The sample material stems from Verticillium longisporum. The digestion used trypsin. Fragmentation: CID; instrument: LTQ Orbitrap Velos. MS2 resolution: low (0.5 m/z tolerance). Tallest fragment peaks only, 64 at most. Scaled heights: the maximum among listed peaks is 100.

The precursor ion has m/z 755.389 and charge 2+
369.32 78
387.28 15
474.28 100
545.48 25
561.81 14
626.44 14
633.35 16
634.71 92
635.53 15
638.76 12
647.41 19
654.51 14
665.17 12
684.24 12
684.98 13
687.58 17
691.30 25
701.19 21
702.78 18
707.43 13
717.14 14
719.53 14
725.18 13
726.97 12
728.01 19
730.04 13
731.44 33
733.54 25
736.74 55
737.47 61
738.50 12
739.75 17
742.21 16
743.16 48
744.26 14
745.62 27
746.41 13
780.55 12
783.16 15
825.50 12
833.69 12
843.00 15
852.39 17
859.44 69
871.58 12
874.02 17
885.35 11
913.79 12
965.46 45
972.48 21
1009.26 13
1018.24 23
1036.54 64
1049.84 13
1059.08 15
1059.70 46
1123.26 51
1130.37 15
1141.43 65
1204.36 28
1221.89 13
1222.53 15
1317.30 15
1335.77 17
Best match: DTYASIQWASVLR [near certain]
Mods: none
Formula: C68H104N18O21
Intensity explained: 35%
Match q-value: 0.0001
Observed mass: 1508.763 Da
Stretches of unproven order: D1-T2, Y3-A4
Fragment ions: 387.28 y(3) +VLR, 474.28 y(4) +S, 545.48 y(5) +A, 731.44 y(6) +W, 859.44 y(7) +Q, 972.48 y(8) +I, 1059.70 y(9) +S, 647.41 y(11)++ +YA, 965.46 b(8), 1036.54 b(9) +A, 1222.53 b(11) +SV, 1335.77 b(12) +L, 369.32 y(3)-H2O, 633.35 b(6)-H2O